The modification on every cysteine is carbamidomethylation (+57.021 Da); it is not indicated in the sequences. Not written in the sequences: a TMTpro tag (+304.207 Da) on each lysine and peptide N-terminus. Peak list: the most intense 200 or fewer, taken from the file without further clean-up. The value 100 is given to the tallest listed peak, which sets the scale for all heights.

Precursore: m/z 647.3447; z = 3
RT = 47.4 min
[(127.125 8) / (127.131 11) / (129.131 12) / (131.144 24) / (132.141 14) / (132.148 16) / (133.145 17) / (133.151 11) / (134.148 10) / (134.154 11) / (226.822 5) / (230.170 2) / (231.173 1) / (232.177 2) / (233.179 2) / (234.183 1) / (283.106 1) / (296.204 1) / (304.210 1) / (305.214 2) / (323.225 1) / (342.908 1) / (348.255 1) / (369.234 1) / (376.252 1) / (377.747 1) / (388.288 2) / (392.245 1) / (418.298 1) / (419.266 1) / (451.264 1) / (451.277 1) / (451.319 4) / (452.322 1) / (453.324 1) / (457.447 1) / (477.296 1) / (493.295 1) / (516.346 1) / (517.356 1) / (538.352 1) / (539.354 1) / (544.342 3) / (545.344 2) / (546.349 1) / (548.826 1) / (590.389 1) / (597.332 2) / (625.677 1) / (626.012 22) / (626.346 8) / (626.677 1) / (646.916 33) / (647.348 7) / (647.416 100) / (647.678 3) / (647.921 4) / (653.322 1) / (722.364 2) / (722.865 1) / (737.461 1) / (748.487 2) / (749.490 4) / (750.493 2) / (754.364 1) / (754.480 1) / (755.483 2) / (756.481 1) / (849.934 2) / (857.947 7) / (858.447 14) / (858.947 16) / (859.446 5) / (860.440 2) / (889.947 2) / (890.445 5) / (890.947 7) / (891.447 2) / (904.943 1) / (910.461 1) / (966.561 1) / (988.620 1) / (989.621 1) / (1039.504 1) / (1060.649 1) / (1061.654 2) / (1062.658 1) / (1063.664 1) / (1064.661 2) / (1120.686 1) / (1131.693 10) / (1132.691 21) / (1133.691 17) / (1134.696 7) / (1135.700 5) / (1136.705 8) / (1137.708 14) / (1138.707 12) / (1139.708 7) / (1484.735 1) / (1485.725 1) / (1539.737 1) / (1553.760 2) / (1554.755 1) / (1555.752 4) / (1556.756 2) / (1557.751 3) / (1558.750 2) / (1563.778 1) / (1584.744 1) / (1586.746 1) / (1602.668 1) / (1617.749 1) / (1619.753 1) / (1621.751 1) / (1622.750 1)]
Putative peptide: STCTGVEM(ox)FRK (90%)
Formula: C70[13C]14H140N18[15N]4O25S2
Error: -1.5 ppm
Intensity explained: 34%
Cleavages seen: 9 of 10
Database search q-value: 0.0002
Precursor neutral mass: 1939.012 Da
Ions assigned: 127.125 reporter, 127.131 reporter, 129.131 reporter, 131.144 reporter, 132.141 reporter, 132.148 reporter, 133.145 reporter, 133.151 reporter, 134.148 reporter, 134.154 reporter, 304.210 y2 2+, 305.214 whole tag, 369.234 y3-NH3 2+, 377.747 y3 2+, 392.245 b1, 419.266 y4-CH4SO 2+, 451.264 y4 2+, 451.319 y1, 452.322 y1 isotope, 453.324 y1 2nd isotope, 493.295 b2, 590.389 y2-NH3, 626.012 precursor-CH4SO 3+, 626.346 precursor-CH4SO 3+ isotope, 626.677 precursor-CH4SO 3+ 2nd isotope, 647.348 precursor 3+, 647.678 precursor 3+ isotope, 653.322 b3, 737.461 y3-NH3, 754.364 b4, 754.480 y3, 910.461 b6, 966.561 y5-CH4SO, 1039.504 b7

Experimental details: Protease used: trypsin. Mass spectrometer used: Orbitrap Fusion Lumos.